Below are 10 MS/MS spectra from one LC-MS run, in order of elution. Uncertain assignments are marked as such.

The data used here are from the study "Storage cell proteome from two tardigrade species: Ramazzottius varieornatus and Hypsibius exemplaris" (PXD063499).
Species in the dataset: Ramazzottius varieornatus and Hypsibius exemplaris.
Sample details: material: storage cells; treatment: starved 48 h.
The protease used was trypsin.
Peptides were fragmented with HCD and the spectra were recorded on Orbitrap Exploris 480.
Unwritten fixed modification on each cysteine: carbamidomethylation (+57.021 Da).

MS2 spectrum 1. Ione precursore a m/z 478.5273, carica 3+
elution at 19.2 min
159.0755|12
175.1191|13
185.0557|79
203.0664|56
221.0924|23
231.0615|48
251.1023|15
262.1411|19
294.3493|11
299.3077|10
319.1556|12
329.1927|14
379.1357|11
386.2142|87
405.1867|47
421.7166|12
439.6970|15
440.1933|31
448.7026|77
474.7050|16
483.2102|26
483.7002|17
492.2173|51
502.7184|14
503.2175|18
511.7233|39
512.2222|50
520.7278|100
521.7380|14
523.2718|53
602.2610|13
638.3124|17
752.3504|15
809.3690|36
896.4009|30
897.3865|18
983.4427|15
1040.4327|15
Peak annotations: y1+ = 175.1191; y3+ = 329.1927; y4+ = 386.2142; y5+ = 523.2718; y5++ = 262.1411; y6+ = 638.3124; y7+ = 752.3504; y8+ = 809.3690; y8++ = 405.1867; y9+ = 896.4009; y9++ = 448.7026; y10+ = 983.4427; y10++ = 492.2173; y11+ = 1040.4327; y11++ = 520.7278; y12++ = 602.2610; b2+ = 231.0615; y9-H2O++ = 439.6970; y9-NH3++ = 440.1933; y10-H2O++ = 483.2102; y10-NH3++ = 483.7002; y11-H2O++ = 511.7233; y11-NH3++ = 512.2222; a2+ = 203.0664; internal YG = 221.0924
Peptide call: DDYGSSGNN(+0.98)HGGPR
Reliability: moderate, 80%
Other possibilities: DDYGSSGN(+0.98)NHGGPR, very low, 15%
Precursor neutral mass: 1432.560 Da

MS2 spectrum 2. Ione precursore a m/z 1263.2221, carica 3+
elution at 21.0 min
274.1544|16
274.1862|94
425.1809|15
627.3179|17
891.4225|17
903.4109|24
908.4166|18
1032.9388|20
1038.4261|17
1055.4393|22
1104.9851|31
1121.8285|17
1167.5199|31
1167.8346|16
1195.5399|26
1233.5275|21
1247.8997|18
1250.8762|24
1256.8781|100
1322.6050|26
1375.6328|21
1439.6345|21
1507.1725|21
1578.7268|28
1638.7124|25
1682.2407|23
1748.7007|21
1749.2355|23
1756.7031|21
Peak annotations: y2+ = 274.1862; y5+ = 627.3179; y7+ = 891.4225; y13+ = 1578.7268; y27++ = 1507.1725; b4+ = 425.1809; b10+ = 1038.4261; b18+ = 1756.7031; y24-NH3++ = 1322.6050; prec-NH3+++ = 1256.8781
Peptide call: ASEHSSSSHQSSGQSGQSSQHVQEQNTSYTHTDVR via the M+2 peak
Reliability: low, 55%
Precursor neutral mass: 3786.644 Da (M+2 peak)

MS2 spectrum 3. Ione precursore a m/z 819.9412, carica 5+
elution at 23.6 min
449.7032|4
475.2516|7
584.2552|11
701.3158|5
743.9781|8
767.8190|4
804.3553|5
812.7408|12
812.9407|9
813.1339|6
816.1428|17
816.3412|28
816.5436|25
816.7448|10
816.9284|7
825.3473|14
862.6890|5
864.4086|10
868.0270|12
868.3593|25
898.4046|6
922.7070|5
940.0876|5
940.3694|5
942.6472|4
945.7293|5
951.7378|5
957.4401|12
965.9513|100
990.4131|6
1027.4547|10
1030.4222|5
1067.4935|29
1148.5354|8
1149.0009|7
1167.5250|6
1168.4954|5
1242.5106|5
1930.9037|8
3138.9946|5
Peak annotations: y5+ = 475.2516; y9+ = 898.4046; y9++ = 449.7032; y10+ = 1027.4547; y12+ = 1242.5106; b10+ = 1167.5250; b10++ = 584.2552; b22+++ = 825.3473; b23+++ = 868.3593; b24+++ = 922.7070; b25+++ = 951.7378; prec-H2O^5 = 816.1428; prec-NH3^5 = 816.3412; prec-NH3^5 isotope = 816.5436; prec-NH3^5 2nd isotope = 816.7448
Peptide call: SSKPDRDEDHPTSPGHDQN(+0.98)EQDEYSNTEDNGHSGPSK via the M+1 peak
Reliability: very low, 25%
Other possibilities: SSKPDRDEDHPTSPGHDQNEQDEYSN(+0.98)TEDNGHSGPSK via the M+1 peak, very low, 20%; SSKPDRDEDHPTSPGHDQ(+0.98)NEQDEYSNTEDNGHSGPSK via the M+1 peak, very low, 5%; SSKPDRDEDHPTSPGHDQNEQ(+0.98)DEYSNTEDNGHSGPSK via the M+1 peak, very low, 5%
Precursor neutral mass: 4094.670 Da (M+1 peak)

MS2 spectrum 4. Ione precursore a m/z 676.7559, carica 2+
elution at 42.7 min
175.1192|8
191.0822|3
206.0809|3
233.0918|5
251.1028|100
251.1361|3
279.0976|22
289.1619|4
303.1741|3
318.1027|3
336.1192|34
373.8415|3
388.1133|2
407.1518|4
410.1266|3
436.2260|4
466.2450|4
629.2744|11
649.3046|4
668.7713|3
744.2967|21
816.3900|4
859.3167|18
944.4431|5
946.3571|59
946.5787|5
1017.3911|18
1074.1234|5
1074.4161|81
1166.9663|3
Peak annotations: y1+ = 175.1192; y2+ = 303.1741; y3+ = 466.2450; y4+ = 629.2744; y5+ = 744.2967; y6+ = 859.3167; y7+ = 946.3571; y8+ = 1017.3911; y9+ = 1074.4161; b2+ = 279.0976; b3+ = 336.1192; b4+ = 407.1518; b3-H2O+ = 318.1027; a2+ = 251.1028
Peptide call: DYGASDDM(+31.99)YQR
Reliability: high, 90%
Precursor neutral mass: 1351.497 Da

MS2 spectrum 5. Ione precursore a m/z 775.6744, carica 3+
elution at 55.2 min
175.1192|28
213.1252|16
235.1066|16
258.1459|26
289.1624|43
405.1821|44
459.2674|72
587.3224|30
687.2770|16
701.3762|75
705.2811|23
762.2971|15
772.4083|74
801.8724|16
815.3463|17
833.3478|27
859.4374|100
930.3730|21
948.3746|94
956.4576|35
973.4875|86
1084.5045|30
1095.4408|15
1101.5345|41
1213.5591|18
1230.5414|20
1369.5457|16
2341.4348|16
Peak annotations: y1+ = 175.1192; y2+ = 289.1624; y4+ = 459.2674; y5+ = 587.3224; y6+ = 701.3762; y7+ = 772.4083; y8+ = 859.4374; y9+ = 973.4875; y10+ = 1101.5345; b3+ = 258.1459; b4+ = 405.1821; b7+ = 705.2811; b9+ = 833.3478; b10+ = 948.3746; b11+ = 1095.4408; y9-NH3+ = 956.4576; y10-NH3+ = 1084.5045; y11-NH3+ = 1213.5591; y15-H2O++ = 801.8724; b7-H2O+ = 687.2770; b9-H2O+ = 815.3463; b10-H2O+ = 930.3730
Peptide call: TGVM(+15.99)N(+0.98)GQGADFEQNSANQGINR
Reliability: high, 85%
Other possibilities: TGVM(+15.99)NGQ(+0.98)GADFEQNSANQGINR, very low, 10%
Precursor neutral mass: 2324.001 Da

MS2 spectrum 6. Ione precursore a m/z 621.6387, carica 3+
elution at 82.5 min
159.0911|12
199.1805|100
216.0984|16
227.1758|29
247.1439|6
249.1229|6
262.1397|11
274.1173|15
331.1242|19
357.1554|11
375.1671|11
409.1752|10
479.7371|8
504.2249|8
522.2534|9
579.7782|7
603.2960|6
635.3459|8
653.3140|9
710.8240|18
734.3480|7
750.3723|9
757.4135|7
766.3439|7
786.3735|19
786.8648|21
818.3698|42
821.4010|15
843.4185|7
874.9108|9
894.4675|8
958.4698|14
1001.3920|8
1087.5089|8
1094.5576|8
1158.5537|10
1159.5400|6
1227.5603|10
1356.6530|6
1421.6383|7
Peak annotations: y2+ = 262.1397; y3+ = 409.1752; y4+ = 522.2534; y5+ = 635.3459; y6+ = 750.3723; y7+ = 821.4010; y8+ = 958.4698; y8++ = 479.7371; y9+ = 1087.5089; y10+ = 1158.5537; y10++ = 579.7782; y11++ = 653.3140; y12++ = 710.8240; y14++ = 818.3698; y15++ = 874.9108; b2+ = 227.1758; b11+ = 1227.5603; y7-CH4SO+ = 757.4135; y8-CH4SO+ = 894.4675; y13-NH3++ = 766.3439; y14-CH4SO++ = 786.3735; a2+ = 199.1805; internal SQ = 216.0984; internal SQD = 331.1242
Peptide call: LLSQDFAEHADLLM(+15.99)DK via the M+1 peak
Reliability: very high, 99%
Precursor neutral mass: 1861.894 Da (M+1 peak)

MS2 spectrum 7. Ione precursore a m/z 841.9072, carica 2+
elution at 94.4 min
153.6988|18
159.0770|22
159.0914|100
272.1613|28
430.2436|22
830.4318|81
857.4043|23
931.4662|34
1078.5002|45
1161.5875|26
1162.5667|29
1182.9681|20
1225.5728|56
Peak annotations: y7+ = 830.4318; y8+ = 931.4662; y10+ = 1225.5728; b2+ = 159.0770; b3+ = 272.1613; b9+ = 1078.5002; W immonium = 159.0914
Peptide call: TGLWFM(+15.99)TPQN(+0.98)TLEK
Reliability: moderate, 65%
Other possibilities: TGLWFM(+15.99)TPQ(+0.98)NTLEK, very low, 20%
Precursor neutral mass: 1681.800 Da

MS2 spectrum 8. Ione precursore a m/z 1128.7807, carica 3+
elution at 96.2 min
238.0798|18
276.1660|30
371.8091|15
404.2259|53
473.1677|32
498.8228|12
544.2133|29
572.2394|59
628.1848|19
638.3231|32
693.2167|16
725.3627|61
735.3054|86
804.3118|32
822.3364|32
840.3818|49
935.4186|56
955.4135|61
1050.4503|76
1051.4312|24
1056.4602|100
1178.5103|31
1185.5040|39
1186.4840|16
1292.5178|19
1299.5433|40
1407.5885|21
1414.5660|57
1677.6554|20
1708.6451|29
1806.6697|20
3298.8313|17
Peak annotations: y2+ = 276.1660; y3+ = 404.2259; y5+ = 638.3231; y6+ = 725.3627; y7+ = 840.3818; y8+ = 955.4135; y9+ = 1056.4602; y10+ = 1185.5040; y11+ = 1299.5433; y12+ = 1414.5660; b4+ = 473.1677; b5+ = 572.2394; b6+ = 735.3054; b7+ = 822.3364; b8+ = 935.4186; b9+ = 1050.4503; b10+ = 1178.5103; b12+ = 1407.5885; b15+ = 1708.6451; b7-H2O+ = 804.3118; b16-NH3+ = 1806.6697
Peptide call: M(+15.99)VE(-18.01)DVYSLDQNDDGEDFDNETDDSSFQTR
Reliability: low, 45%
Other possibilities: M(+15.99)VED(-18.01)VYSLDQNDDGEDFDNETDDSSFQTR, low, 40%
Precursor neutral mass: 3383.320 Da

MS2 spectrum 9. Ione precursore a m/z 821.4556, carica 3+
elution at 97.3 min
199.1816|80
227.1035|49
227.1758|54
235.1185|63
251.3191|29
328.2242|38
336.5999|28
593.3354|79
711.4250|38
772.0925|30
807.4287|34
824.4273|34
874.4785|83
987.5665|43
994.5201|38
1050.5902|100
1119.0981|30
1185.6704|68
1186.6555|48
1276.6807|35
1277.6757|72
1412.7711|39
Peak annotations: y6+ = 711.4250; y7+ = 874.4785; y8+ = 987.5665; y10+ = 1185.6704; y10++ = 593.3354; b2+ = 227.1758; b3+ = 328.2242; b9+ = 1050.5902; b11+ = 1276.6807; a2+ = 199.1816; internal PE = 227.1035; internal PH = 235.1185; b11+ isotope = 1277.6757
Peptide call: LLTFPHLEVPEPTIYHVSQIK via the M+1 peak
Reliability: high, 90%
Precursor neutral mass: 2461.345 Da (M+1 peak)

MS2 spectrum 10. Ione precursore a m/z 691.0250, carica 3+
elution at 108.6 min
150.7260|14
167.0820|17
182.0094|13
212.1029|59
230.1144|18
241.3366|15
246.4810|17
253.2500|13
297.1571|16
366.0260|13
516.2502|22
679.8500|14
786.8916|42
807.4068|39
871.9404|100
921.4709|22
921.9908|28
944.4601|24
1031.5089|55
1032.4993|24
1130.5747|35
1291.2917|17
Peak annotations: y8+ = 807.4068; y9+ = 944.4601; y10+ = 1031.5089; y10++ = 516.2502; y11+ = 1130.5747; y15++ = 786.8916; y17++ = 871.9404; y18++ = 921.4709; b3+ = 230.1144; b3-H2O+ = 212.1029
Peptide call: ASAVGLAEEIVSHGFQASAAR
Reliability: high, 90%
Precursor neutral mass: 2070.053 Da; Specificity: one end was not made by the enzyme